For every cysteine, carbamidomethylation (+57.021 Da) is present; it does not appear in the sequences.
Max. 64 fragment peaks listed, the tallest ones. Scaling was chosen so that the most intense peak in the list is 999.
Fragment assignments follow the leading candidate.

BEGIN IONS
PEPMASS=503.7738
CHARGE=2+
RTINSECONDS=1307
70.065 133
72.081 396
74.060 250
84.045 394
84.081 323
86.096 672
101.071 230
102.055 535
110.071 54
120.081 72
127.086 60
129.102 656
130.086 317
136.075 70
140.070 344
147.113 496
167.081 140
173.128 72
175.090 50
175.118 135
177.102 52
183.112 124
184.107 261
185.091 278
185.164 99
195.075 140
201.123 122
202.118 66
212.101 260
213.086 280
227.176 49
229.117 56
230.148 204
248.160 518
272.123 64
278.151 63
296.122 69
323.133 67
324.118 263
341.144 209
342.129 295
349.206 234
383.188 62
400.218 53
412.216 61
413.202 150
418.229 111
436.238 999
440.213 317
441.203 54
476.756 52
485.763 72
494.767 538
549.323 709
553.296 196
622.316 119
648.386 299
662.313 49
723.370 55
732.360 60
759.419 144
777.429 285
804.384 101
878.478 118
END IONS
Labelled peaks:
  147.113 y1 +K
  248.160 y2 +T
  349.206 y3 +T
  436.238 y4 +S
  549.323 y5 +I
  648.386 y6 +V
  777.429 y7 +E
  878.478 y8 +T
  129.102 y1-18
  130.086 y1-17
  230.148 y2-18
  418.229 y4-18
  759.419 y7-18
  212.101 b2-18
  213.086 b2-17
  341.144 b3-18
  342.129 b3-17
  440.213 b4-18
  441.203 b4-17
  553.296 b5-18
  101.071 a1
  202.118 a2
  494.767 parent-18(2+)
  173.128 int. IS-28
  183.112 int. IS-18
  201.123 int. IS
  229.117 int. EV
  72.081 V immonium
  74.060 T immonium
  84.045 E-18 immonium
  84.081 K-17 immonium
  86.096 L/I immonium
  102.055 E immonium
Likeliest peptide: QTEVISTTK
Chance of being right: 99%
Modifications: none; Chemical formula: C42H75N11O17; Calculated mass: 1005.5342 Da; Backbone bonds with an ion: 8 of 8; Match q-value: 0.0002; From protein: MICOS complex subunit MIC60 (MEDL_49631, A0A8S3TUH2); Residues: 204-212; Observed mass: 1005.533 Da; Stretches of unproven order: none

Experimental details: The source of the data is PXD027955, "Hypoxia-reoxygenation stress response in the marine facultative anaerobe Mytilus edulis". The sample originates from Mytilus edulis. Sample details: material: digestive gland mitochondria; extract: phosphoprotein enrichment; treatment: hypoxia-reoxygenation (10 min anoxia, 15 min reoxygenation). Digestion was done with trypsin. Mass spectrometer: Q Exactive.